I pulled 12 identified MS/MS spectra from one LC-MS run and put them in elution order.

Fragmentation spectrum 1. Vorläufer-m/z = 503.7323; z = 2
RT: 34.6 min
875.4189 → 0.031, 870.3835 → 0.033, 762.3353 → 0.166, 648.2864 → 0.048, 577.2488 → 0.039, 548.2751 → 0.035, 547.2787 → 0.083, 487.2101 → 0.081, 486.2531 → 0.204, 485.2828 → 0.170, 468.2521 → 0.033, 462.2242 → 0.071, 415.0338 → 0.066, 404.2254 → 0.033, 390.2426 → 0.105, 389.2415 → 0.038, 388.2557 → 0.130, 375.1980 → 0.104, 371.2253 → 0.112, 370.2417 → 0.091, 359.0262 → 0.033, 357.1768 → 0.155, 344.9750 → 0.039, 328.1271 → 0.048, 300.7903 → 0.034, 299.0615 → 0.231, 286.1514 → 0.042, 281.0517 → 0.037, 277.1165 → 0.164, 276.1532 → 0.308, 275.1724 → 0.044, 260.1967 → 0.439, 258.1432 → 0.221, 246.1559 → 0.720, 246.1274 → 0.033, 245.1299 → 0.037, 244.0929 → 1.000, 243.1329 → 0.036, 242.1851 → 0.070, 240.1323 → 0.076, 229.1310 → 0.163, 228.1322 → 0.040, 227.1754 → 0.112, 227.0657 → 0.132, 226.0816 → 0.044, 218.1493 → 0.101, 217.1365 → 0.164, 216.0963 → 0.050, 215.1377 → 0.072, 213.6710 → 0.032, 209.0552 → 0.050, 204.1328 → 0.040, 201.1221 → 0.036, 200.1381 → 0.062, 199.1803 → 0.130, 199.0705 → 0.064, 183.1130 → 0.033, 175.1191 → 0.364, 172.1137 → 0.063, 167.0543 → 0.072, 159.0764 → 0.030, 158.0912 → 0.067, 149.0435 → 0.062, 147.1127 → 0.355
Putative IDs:
1. MLNADEGTR 0.90
Formula: C39H67N13O16S | Calculated monoisotopic mass: 1005.4549 Da | Neutral mass: 1005.450 Da
Explained peaks: y1 +R at 175.1191, y4 +EGT at 462.2242, y5 +D at 577.2488, y6 +A at 648.2864, y7 +N at 762.3353, y8 +L at 875.4189, b2 +ML at 245.1299, y1-NH3 at 158.0912, a2 at 217.1365

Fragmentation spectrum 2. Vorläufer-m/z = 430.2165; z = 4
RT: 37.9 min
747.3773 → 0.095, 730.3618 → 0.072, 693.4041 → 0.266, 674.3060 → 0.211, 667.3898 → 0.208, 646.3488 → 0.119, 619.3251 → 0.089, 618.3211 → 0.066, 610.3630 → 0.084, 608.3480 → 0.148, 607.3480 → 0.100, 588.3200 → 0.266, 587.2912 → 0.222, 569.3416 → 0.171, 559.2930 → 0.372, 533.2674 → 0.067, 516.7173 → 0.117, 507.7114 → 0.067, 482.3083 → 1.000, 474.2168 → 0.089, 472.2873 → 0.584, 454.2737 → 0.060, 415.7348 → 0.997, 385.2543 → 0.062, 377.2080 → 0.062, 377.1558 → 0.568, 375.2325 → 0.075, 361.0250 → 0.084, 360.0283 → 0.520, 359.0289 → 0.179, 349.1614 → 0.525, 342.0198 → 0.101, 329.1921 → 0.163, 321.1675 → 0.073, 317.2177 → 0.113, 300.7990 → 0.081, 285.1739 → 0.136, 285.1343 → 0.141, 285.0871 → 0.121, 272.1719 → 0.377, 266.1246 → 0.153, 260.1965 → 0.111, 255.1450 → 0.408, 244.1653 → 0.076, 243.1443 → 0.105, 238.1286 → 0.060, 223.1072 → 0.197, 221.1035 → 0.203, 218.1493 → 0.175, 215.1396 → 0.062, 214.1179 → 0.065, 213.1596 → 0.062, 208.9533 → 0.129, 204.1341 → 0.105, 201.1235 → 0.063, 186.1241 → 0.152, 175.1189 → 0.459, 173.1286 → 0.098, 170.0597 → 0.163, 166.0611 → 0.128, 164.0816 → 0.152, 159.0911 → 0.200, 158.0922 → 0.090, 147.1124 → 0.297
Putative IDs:
1. FHEHTHSSSVPPSLR 0.90
Formula: C75H112N24O23 | Calculated monoisotopic mass: 1716.8332 Da | From protein: Peroxisomal acyl-coenzyme A oxidase 3 (Acox3, Q63448) | Residues: 571-585 | Neutral mass: 1716.837 Da
Explained peaks: y1 +R at 175.1189, y3 +SL at 375.2325, y4 +P at 472.2873, y5 +P at 569.3416, y5++ at 285.1739, b2 +FH at 285.1343, y1-NH3 at 158.0922, y4-H2O at 454.2737, b9-H2O++ at 516.7173

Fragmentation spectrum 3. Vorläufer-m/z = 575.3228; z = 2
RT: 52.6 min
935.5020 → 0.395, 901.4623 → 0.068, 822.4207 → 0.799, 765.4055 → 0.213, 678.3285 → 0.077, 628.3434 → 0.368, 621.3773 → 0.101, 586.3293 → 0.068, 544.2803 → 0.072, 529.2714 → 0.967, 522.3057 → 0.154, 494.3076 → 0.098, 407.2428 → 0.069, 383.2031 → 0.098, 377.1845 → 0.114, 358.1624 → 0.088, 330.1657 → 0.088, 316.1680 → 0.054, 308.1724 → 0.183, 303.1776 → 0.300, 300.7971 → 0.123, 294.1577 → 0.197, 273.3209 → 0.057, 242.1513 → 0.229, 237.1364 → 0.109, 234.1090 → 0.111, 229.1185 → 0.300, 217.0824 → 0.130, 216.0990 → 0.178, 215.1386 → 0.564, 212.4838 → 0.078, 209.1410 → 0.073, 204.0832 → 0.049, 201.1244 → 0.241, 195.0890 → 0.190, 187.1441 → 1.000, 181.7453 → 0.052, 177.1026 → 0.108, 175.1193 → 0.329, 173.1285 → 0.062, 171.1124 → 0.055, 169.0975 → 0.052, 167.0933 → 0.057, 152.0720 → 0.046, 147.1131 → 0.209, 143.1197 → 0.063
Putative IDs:
1. TLIGHVPEQR 0.99
Formula: C50H84N16O15 | Calculated monoisotopic mass: 1148.6302 Da | Neutral mass: 1148.631 Da
Explained peaks: y1 +R at 175.1193, y2 +Q at 303.1776, y4 +PE at 529.2714, y5 +V at 628.3434, y6 +H at 765.4055, y6++ at 383.2031, y7 +G at 822.4207, y8 +I at 935.5020, b2 +TL at 215.1386, b5 +IGH at 522.3057, b6 +V at 621.3773, a2 at 187.1441, a5 at 494.3076, int. IG-CO at 143.1197, int. GH-CO at 167.0933, int. IG at 171.1124, int. GH at 195.0890, int. HV-CO at 209.1410, int. HV at 237.1364, int. GHV at 294.1577, int. IGH at 308.1724, int. IGHV at 407.2428

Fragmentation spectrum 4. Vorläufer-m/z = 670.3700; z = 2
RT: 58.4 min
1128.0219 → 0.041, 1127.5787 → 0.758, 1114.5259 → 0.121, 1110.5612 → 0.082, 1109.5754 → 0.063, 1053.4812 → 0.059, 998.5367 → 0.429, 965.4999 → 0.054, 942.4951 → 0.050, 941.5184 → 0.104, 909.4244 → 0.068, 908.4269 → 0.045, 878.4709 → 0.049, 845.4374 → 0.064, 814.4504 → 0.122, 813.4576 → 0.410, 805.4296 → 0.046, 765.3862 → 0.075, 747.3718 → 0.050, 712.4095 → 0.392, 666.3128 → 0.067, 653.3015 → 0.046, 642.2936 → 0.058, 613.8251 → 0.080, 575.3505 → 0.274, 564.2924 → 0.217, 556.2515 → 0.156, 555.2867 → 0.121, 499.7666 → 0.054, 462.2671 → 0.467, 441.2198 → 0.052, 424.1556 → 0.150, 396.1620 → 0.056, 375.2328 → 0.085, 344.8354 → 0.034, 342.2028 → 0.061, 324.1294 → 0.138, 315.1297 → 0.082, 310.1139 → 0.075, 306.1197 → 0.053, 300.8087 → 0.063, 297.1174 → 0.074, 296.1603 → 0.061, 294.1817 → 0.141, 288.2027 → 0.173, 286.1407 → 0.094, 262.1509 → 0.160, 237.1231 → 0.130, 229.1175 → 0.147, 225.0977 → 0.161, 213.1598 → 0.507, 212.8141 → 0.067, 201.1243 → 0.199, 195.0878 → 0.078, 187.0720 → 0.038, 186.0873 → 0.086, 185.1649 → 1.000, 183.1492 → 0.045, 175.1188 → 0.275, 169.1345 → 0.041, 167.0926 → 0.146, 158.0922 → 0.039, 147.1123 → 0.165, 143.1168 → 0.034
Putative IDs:
1. LVEGQTHISISR 0.99
Formula: C57H98N18O19 | Calculated monoisotopic mass: 1338.7256 Da | Neutral mass: 1338.725 Da
Explained peaks: y1 +R at 175.1188, y2 +S at 262.1509, y3 +I at 375.2328, y4 +S at 462.2671, y5 +I at 575.3505, y6 +H at 712.4095, y7 +T at 813.4576, y8 +Q at 941.5184, y9 +G at 998.5367, y9++ at 499.7666, y10 +E at 1127.5787, y10++ at 564.2924, y11++ +V at 613.8251, b2 +LV at 213.1598, b3 +E at 342.2028, b7 at 765.3862, b8 +I at 878.4709, b9 +S at 965.4999, y1-NH3 at 158.0922, y10-H2O at 1109.5754, y10-NH3 at 1110.5612, y10-H2O++ at 555.2867, b7-H2O at 747.3718, a2 at 185.1649, int. GQ at 186.0873, int. EG at 187.0720, int. IS at 201.1243, int. VE at 229.1175, int. VEG at 286.1407, int. EGQ-H2O at 297.1174, int. EGQ at 315.1297

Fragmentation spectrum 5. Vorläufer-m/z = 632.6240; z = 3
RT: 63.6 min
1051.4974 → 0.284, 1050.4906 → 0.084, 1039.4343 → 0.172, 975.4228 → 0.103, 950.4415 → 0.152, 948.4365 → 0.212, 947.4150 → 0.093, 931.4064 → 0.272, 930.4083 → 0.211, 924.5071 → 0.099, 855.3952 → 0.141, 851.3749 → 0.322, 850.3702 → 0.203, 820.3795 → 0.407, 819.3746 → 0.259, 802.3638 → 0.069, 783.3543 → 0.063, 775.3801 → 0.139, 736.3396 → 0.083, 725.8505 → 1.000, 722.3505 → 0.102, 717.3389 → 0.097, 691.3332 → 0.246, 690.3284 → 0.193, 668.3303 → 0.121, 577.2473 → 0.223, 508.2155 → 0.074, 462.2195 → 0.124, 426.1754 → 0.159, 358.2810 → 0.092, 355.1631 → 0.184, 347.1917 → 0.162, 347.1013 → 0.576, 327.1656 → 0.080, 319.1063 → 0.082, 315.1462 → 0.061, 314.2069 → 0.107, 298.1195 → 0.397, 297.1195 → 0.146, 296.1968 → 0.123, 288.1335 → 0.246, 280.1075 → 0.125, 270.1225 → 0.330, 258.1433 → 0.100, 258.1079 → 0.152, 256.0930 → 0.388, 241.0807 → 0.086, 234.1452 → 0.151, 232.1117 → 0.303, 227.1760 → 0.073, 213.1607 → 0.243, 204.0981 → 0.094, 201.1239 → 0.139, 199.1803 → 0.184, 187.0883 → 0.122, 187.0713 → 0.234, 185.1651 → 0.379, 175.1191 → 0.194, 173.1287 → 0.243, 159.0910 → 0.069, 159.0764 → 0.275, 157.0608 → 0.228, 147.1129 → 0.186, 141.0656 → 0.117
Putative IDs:
1. GEC[Carbamidomethyl]VPGDREVESTSFAR 0.90
Formula: C77H122N24O30S | Calculated monoisotopic mass: 1894.8479 Da | From protein: Protein AMBP (Ambp, Q64240) | Residues: 185-201 | Neutral mass: 1894.850 Da
Explained peaks: y1 +R at 175.1191, y6 at 668.3303, y13++ at 725.8505, y14++ +V at 775.3801, y15++ +C[Carbamidomethyl] at 855.3952, b2 +GE at 187.0713, b3 +C[Carbamidomethyl] at 347.1013, y13-NH3++ at 717.3389, a2 at 159.0764, a3 at 319.1063
Probable co-eluting peptide: EWQELDDAEK (2+), giving y1 at 147.1129, y3 at 347.1917, y4 at 462.2195, y5 at 577.2473, y6 at 690.3284, y7 at 819.3746

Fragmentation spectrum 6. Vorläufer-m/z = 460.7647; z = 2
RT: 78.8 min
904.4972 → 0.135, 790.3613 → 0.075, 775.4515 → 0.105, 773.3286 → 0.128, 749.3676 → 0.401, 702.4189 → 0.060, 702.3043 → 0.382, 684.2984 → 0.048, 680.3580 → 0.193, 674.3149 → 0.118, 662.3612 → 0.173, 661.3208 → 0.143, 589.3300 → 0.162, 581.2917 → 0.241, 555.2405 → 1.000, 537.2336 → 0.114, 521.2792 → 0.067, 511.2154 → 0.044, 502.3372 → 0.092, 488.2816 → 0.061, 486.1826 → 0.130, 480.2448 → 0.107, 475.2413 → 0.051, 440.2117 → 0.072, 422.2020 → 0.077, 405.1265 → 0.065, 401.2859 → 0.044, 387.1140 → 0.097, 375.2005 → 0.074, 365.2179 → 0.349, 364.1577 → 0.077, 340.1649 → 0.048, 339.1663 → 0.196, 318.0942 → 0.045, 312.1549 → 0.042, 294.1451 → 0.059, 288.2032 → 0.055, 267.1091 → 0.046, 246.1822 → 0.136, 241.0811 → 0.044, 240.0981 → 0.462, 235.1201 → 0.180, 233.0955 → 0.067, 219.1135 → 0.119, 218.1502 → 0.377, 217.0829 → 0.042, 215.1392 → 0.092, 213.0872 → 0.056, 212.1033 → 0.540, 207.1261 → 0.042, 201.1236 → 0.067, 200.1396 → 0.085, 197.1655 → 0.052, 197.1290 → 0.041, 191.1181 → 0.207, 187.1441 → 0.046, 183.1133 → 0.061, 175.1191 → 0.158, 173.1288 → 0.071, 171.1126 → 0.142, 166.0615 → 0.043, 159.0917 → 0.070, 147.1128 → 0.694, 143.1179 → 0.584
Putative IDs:
1. FAITLNNK 0.90
Formula: C42H69N11O12 | Calculated monoisotopic mass: 919.5127 Da | From protein: F-box only protein 7 (Fbxo7, Q68FS3) | Residues: 46-53 | Neutral mass: 919.515 Da
Explained peaks: y1 +K at 147.1128, y3 +NN at 375.2005, y4 +L at 488.2816, y5 +T at 589.3300, y6 +I at 702.4189, b2 +FA at 219.1135, a2 at 191.1181

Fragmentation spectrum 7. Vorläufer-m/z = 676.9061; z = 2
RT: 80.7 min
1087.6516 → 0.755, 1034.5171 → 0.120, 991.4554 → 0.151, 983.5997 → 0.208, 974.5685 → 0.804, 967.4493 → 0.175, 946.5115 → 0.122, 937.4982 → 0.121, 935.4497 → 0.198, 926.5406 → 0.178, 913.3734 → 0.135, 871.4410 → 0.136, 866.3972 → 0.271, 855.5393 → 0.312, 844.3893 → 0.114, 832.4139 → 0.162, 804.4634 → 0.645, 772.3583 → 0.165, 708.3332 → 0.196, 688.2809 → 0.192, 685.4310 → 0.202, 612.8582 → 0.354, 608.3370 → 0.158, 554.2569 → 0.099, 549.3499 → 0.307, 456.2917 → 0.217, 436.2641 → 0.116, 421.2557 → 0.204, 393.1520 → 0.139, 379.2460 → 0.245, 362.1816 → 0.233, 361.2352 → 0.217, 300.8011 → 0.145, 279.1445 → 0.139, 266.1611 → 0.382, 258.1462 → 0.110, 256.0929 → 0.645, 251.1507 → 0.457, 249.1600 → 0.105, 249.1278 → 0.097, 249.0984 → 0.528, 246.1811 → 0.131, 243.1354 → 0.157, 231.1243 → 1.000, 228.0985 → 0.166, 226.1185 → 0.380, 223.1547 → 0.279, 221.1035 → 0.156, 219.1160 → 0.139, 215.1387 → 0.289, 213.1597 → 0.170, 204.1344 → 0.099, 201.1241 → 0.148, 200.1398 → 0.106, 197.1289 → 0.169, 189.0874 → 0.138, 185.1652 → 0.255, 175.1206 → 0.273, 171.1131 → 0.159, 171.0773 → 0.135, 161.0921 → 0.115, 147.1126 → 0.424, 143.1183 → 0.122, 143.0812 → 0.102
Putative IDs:
1. KHLGLPVFNTVK 0.99
Formula: C64H105N17O15 | Calculated monoisotopic mass: 1351.7976 Da | From protein: Succinate--CoA ligase [ADP/GDP-forming] subunit alpha, mitochondrial (Suclg1, P13086) | Residues: 94-105 | Neutral mass: 1351.798 Da
Explained peaks: y1 +K at 147.1126, y2 +V at 246.1811, y5 +FNT at 608.3370, y7 +PV at 804.4634, y9 +GL at 974.5685, y10 +L at 1087.6516, y11++ +H at 612.8582, b2 +KH at 266.1611, b3 +L at 379.2460, b4 +G at 436.2641, b5 +L at 549.3499, b3-H2O at 361.2352, int. HLGL at 421.2557
Probable co-eluting peptide: DKDDDVPQFTSAGENFNK (3+), giving b6 at 688.2809, y6 at 708.3332, y8 at 866.3972, y9 at 967.4493

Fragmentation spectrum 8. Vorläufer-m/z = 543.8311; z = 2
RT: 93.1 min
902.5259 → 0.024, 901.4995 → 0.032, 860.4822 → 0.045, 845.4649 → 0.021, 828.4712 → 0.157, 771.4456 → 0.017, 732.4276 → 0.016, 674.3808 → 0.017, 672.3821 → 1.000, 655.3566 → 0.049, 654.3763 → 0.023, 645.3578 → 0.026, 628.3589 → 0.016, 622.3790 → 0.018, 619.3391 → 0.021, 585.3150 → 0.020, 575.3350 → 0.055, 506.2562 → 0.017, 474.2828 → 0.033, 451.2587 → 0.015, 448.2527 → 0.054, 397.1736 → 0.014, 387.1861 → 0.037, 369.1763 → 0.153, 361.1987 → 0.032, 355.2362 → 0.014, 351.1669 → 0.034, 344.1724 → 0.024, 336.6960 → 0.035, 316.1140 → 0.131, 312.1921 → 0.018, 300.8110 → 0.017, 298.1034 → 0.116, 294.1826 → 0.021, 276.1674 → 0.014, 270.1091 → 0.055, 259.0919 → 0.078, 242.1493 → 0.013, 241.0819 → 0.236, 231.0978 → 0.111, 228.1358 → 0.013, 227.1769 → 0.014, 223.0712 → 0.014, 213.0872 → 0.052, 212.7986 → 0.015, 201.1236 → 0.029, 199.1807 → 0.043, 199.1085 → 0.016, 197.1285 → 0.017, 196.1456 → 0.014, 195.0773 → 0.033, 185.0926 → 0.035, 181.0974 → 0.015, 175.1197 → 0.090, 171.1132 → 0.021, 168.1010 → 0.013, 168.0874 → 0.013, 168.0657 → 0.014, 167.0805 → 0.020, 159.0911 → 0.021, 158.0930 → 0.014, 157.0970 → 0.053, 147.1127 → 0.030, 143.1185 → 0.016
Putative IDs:
1. IIQLLTETR 0.90
Formula: C48H87N13O15 | Calculated monoisotopic mass: 1085.6445 Da | From protein: Amyloid-beta A4 precursor protein-binding family A member 3 (Apba3, O70248) | Residues: 537-545 | Neutral mass: 1085.648 Da
Explained peaks: y1 +R at 175.1197, y2 +T at 276.1674, y4 +TE at 506.2562, y5 +L at 619.3391, y6 +L at 732.4276, y7 +Q at 860.4822, b2 +II at 227.1769, b3 +Q at 355.2362, y1-NH3 at 158.0930, a2 at 199.1807
Probable co-eluting peptide: EEGVPTLWR (2+), giving b2 at 259.0919, b3 at 316.1140, y2 at 361.1987, y3 at 474.2828, y4 at 575.3350, y5 at 672.3821, y7 at 828.4712

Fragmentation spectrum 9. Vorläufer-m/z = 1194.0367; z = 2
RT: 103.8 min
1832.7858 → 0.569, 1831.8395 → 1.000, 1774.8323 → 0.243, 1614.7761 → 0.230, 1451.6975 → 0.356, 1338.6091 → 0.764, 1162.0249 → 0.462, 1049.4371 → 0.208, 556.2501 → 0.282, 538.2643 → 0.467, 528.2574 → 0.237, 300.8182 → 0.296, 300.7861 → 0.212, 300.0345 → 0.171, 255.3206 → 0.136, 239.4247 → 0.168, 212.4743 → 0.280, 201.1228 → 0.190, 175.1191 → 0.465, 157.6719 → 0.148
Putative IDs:
1. TVM[Oxidation]AHGC[Carbamidomethyl]YLSEEELNVFSER 0.90
Formula: C101H155N27O36S2 | Calculated monoisotopic mass: 2386.0569 Da | From protein: Guanine deaminase (Gda, Q9WTT6) | Residues: 275-294 | Neutral mass: 2386.059 Da
Explained peaks: y1 +R at 175.1191, y4 +FSE at 538.2643, y11 at 1338.6091, y12 +L at 1451.6975, y13 +Y at 1614.7761, y15 +GC[Carbamidomethyl] at 1831.8395, b2 +TV at 201.1228, b5 +M[Oxidation]AH at 556.2501, b9 at 1049.4371, b16-NH3 at 1832.7858, a5 at 528.2574

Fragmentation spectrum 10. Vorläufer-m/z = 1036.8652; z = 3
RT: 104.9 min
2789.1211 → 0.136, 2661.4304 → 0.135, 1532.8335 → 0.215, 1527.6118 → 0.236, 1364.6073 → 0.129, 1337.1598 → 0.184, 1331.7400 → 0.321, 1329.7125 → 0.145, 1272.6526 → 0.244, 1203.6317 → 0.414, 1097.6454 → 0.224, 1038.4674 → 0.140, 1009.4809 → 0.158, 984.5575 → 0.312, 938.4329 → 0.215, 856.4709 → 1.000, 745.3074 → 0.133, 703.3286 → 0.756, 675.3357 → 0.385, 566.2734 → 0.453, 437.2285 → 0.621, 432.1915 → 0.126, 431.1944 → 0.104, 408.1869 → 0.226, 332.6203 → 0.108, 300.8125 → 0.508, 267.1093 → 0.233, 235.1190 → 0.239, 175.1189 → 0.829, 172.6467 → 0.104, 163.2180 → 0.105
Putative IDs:
1. WIHEHPESAYNLVNSPHLKPAWVLDR 0.90
Formula: C144H210N40O38 | Calculated monoisotopic mass: 3107.5730 Da | From protein: Glycogen debranching enzyme (Agl, A6HVA9) | Residues: 227-252 | Neutral mass: 3107.574 Da
Explained peaks: y1 +R at 175.1189, y7 at 856.4709, y8 +K at 984.5575, y9 +L at 1097.6454, y11 +PH at 1331.7400, y13 +NS at 1532.8335, y21++ at 1203.6317, b3 +WIH at 437.2285, b4 +E at 566.2734, b5 +H at 703.3286, b11 at 1364.6073, a5 at 675.3357, int. HP at 235.1190, int. HE at 267.1093

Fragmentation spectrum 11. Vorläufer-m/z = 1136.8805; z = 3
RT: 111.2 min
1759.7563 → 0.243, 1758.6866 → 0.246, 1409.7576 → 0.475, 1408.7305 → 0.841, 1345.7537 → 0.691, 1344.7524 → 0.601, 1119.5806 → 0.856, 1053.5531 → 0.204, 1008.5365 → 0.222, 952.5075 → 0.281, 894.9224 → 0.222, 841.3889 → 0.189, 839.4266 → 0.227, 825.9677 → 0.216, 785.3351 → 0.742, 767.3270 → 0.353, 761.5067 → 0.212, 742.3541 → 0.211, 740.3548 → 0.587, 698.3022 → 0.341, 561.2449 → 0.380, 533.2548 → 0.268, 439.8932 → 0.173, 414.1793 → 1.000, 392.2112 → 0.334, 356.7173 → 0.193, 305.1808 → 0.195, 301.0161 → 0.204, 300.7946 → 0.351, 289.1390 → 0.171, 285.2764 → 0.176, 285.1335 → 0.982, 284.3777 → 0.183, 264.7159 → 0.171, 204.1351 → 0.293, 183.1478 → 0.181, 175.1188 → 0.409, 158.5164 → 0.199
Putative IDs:
1. FHEFHSPALEDADFDNKPM[Oxidation]VLLVGQYSTGK 0.90
Formula: C154H226N38O48S | Calculated monoisotopic mass: 3407.6132 Da | Neutral mass: 3407.620 Da
Explained peaks: y2 +GK at 204.1351, y3 +T at 305.1808, y4 +S at 392.2112, y7 +GQY at 740.3548, y8 +V at 839.4266, y9 +L at 952.5075, b2 +FH at 285.1335, b3 +E at 414.1793, b4 +F at 561.2449, b5 +H at 698.3022, b6 +S at 785.3351, y13-CH4SO at 1344.7524, b6-H2O at 767.3270, y13-CH4SO iso1 at 1345.7537

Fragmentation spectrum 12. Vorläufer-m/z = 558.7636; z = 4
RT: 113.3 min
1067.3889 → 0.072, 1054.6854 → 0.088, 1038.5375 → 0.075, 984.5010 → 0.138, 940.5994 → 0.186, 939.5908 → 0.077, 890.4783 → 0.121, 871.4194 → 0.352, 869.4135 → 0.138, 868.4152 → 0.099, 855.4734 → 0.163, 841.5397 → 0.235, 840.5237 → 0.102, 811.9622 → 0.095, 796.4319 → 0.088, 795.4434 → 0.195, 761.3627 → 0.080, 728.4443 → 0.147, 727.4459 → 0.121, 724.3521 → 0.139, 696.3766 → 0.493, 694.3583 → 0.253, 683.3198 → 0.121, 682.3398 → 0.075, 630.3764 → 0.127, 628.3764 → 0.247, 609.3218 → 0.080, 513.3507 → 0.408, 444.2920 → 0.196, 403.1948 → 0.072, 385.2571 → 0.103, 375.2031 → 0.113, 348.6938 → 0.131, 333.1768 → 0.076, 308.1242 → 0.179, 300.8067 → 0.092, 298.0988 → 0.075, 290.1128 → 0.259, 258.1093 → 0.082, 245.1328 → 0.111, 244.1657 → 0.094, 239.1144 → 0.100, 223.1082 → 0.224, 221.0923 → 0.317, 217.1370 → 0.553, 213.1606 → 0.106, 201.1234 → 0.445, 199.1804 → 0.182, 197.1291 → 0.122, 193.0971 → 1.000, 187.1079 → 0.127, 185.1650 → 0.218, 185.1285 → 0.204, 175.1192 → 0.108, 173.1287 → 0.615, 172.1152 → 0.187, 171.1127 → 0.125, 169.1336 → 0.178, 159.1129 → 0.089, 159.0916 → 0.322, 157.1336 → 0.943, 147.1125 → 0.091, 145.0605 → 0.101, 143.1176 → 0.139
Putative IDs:
1. AISYC[Carbamidomethyl]HETMTGWVHDVLGR 0.90
Formula: C97H146N28O29S2 | Calculated monoisotopic mass: 2231.0252 Da | From protein: Dipeptidyl peptidase 1 (Ctsc, P80067) | Residues: 114-132 | Neutral mass: 2231.025 Da
Explained peaks: y1 +R at 175.1192, y4 +VLG at 444.2920, y6 +HD at 696.3766, y6++ at 348.6938, y7 +V at 795.4434, y9 +GW at 1038.5375, y17+++ at 683.3198, b2 +AI at 185.1285, a2 at 157.1336, a3 at 244.1657, imm. W at 159.0916
Probable co-eluting peptide: GYSLVSGGTDTHLVLVDLRPK (4+), giving y1 at 147.1125, b2 at 221.0923, b3 at 308.1242, y4 at 513.3507, y5 at 628.3764, y6 at 727.4459, y7 at 840.5237

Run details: Sampled organism(s): Rattus norvegicus. Sample conditions: strain: Sprague-Dawley; material: liver; treatment: none (standard diet alone); dose: 0 mg/kg body weight; medium: standard diet; time: 12 weeks. Protein cleavage by trypsin. Fragmentation by HCD; spectra measured on Q Exactive.